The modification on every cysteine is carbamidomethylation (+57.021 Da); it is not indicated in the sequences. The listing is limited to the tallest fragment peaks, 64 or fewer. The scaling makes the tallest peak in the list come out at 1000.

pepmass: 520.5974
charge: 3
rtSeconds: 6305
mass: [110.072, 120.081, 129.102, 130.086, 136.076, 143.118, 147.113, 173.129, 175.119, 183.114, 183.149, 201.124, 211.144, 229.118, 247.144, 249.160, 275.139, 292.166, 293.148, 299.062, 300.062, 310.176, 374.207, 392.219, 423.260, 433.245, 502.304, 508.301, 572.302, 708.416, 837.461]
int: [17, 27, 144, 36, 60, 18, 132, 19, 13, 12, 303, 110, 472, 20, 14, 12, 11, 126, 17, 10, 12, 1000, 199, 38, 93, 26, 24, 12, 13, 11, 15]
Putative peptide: DLETSIETVHLM[+15.9949]R
Probability correct: 0.90
Alternative assignments: none found
PTMs: oxidation on M12
Calculated mass: 1558.7661 Da
Precursor error: +2.7 ppm
Bonds covered: 3 of 12
Species: Caenorhabditis elegans
Precursor neutral mass: 1558.770 Da
Order not shown by the fragments: D1-L2, E3-V9, H10-M12
Interpreted peaks: a2+ = 201.124, b2+ = 229.118, immonium H = 110.072, y7-CH4SO+ = 837.461, y4+ = 572.302, y1+ = 175.119, y4-CH4SO+ = 508.301, y6-CH4SO+ = 708.416

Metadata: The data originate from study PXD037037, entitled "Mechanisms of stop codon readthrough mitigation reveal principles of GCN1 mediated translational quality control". Species listed for the study: Caenorhabditis elegans and Homo sapiens. Peptides were produced with trypsin as the protease. Instrument and fragmentation method: Q Exactive HF, HCD.